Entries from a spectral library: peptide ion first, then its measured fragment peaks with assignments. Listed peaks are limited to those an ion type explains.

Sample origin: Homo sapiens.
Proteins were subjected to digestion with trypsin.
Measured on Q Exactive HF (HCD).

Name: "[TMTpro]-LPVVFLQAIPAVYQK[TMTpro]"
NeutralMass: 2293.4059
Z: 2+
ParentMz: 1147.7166
MZ: [418.299,1009.603,390.304,742.443,614.421,713.490,451.321,305.215,860.559,1172.739,579.380,1101.702,973.643,1122.686,1285.824,841.512,586.426,443.266,296.197,1193.724,684.409,460.256,556.352,268.166,515.352,197.129,685.495,562.352,389.219,1321.784,912.550]
int: [100,78,30,27,26,25,25,22,19,19,14,12,11,9,9,8,7,7,7,7,6,5,5,4,4,4,3,3,3,3,3]
ann: ["b1","y6","a1","y3","b3","b4","y1","tag ion","b5","b8","y2","b7","b6","y7","b9","y4","a3","internal-PVVF","internal-PVV","y8","internal-PVVFLQ","internal-FLQA","internal-PVVFL","internal-PAV","b2","internal-PV","a4","y2-NH3","internal-FLQ","y9","y5"]
Reliability: almost certain

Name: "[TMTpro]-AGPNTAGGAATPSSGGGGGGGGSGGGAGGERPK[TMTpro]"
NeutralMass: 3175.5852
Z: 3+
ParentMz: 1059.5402
MZ: [1173.623,376.252,816.454,1002.491,2003.984,1001.536,1072.572,930.500,548.373,1732.858,433.273,745.419,873.475,644.369,1189.656,947.562,1333.713,704.473,305.214,1618.831,1155.609,781.409,348.257,1819.894,1675.835]
int: [100,99,77,76,73,69,62,61,44,42,39,33,27,27,26,26,23,23,22,21,19,19,19,18,17]
ann: ["b11","b1","b6","y22++","y22","b9","b10","b8","y2","y19","b2","b5","b7","b4","y10","y6","y12","y3","tag ion","y17","b11-H2O","y16++","a1","y20","y18"]
Reliability: almost certain